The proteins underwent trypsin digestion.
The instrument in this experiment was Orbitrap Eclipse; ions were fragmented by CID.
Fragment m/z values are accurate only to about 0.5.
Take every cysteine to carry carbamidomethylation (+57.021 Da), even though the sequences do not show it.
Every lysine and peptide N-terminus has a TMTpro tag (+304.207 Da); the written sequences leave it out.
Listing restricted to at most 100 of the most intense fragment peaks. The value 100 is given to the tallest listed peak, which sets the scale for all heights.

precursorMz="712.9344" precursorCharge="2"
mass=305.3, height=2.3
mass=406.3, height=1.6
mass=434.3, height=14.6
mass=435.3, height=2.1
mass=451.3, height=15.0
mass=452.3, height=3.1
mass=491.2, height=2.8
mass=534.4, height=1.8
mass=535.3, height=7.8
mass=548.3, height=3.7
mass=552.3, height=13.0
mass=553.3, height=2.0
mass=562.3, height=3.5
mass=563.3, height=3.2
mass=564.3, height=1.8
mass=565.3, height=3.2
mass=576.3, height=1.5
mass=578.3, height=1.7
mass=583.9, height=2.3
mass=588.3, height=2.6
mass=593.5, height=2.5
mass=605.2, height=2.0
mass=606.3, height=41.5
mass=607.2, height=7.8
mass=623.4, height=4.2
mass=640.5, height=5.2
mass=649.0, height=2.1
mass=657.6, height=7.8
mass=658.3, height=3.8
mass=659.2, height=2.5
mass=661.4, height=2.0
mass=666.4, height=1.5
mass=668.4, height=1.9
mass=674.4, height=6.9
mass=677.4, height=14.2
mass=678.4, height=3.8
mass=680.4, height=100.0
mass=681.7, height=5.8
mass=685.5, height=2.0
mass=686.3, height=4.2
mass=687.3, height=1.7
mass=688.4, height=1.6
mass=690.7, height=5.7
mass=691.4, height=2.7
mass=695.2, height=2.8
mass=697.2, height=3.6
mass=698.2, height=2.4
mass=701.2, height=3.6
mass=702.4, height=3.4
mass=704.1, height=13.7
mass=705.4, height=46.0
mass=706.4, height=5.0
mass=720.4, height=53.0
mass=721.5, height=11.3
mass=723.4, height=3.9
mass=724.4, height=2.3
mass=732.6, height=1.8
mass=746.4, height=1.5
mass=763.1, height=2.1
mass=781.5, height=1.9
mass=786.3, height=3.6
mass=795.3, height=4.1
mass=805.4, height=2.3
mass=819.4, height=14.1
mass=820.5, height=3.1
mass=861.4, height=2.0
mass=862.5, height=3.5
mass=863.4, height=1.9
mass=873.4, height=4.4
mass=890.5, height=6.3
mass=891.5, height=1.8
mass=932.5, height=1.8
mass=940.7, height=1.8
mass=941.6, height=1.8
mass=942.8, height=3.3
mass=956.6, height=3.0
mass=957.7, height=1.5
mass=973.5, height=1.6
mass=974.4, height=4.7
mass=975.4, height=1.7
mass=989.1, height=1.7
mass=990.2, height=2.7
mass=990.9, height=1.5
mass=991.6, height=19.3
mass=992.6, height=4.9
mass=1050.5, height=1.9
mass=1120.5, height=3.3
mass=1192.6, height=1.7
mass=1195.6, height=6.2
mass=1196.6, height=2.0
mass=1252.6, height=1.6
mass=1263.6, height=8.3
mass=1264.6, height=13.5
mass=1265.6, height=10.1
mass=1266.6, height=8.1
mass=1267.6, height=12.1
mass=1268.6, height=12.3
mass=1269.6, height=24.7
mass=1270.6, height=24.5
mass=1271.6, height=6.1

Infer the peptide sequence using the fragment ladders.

The 2+ precursor at m/z 712.9344 corresponds to a neutral mass of 1423.854 Da.

y series | from C-terminus | start H2O + H+ (19.018):
y1 451.3: +432.3 = K(+304.21)
y2 552.3: +101.0 = T
y3 623.4: +71.1 = A
y4 720.4: +97.0 = P
y5 819.4: +99.0 = V
y6 890.5: +71.1 = A
y7 991.6: +101.1 = T
How far from the last y ion to MH+? 433.3 = E with the terminal +304.21

b ions, from the N-terminus, starting at a proton (1.007):
b 606.3: +605.3 = possibly D + W, after taking off the terminal +304.21
b 705.4: +99.1 = V
b 873.4: +168.0 = possibly A + P
b 974.4: +101.0 = T
From the last b ion to the whole peptide (MH+, less water): 432.5 = K(+304.21)

The peptide comes out as ETAVPATK, calculated mass 1423.853 Da.

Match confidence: confident
Peak identities: y4 720.4, b4 705.4, b3 606.3, y7 991.6, y1 451.3, b1 or y1-NH3 434.3, a4 677.4, y5 819.4, precursor-H2O++ 704.1, y2 552.3, y4 13C 721.5, b3 13C 607.2, y6 890.5, b4 13C 706.4, y7 13C 992.6, b7 974.4, b6 873.4, y3 623.4, y1 13C 452.3, y5 13C 820.5, b7-H2O 956.6, b3-H2O 588.3, y2 13C 553.3, y6 13C 891.5, b7 13C 975.4, b7-H2O 13C 957.7